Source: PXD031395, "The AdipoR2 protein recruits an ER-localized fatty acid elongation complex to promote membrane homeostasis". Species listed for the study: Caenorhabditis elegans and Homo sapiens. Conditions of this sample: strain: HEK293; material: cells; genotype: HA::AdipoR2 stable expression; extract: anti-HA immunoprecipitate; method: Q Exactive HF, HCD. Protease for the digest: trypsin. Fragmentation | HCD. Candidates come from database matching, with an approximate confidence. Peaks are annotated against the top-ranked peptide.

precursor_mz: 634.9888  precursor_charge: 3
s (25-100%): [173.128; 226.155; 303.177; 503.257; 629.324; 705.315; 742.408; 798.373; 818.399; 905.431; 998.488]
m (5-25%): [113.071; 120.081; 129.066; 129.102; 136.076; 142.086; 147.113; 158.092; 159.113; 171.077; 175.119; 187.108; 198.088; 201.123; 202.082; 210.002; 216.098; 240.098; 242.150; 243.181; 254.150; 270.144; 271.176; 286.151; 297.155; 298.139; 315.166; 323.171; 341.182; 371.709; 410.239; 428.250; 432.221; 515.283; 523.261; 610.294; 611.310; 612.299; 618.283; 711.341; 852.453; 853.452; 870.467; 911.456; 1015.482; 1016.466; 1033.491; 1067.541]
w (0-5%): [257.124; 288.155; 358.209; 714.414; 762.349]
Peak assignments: 175.119 = y1 +R; 303.177 = y2 +Q; 432.221 = y3 +E; 503.257 = y4 +A; 618.283 = y5 +D; 705.315 = y6 +S; 818.399 = y7 +I; 905.431 = y8 +S; 1033.491 = y9 +Q; 315.166 = b2 +K(+58.01)Q; 428.250 = b3 +I; 515.283 = b4 +S; 629.324 = b5 +N; 742.408 = b6 +L; 371.709 = b6^2+; 870.467 = b7 +Q; 158.092 = y1-NH3; 286.151 = y2-NH3; 1015.482 = y9-H2O; 1016.466 = y9-NH3; 297.155 = b2-H2O; 298.139 = b2-NH3; 410.239 = b3-H2O; 611.310 = b5-H2O; 612.299 = b5-NH3; 852.453 = b7-H2O; 1067.541 = b9-H2O; 159.113 = a1; 714.414 = a6; 173.128 = IS-CO internal; 198.088 = QS-H2O internal; 201.123 = IS internal; 202.082 = SN internal; 216.098 = QS internal; 242.150 = QI internal; 257.124 = QQ internal; 270.144 = SIS-H2O internal; 288.155 = SIS internal
Top candidate: K(+58.01)QISNLQQSISDAEQR
Certainty: moderate, 70%
Neutral mass: 1901.945 Da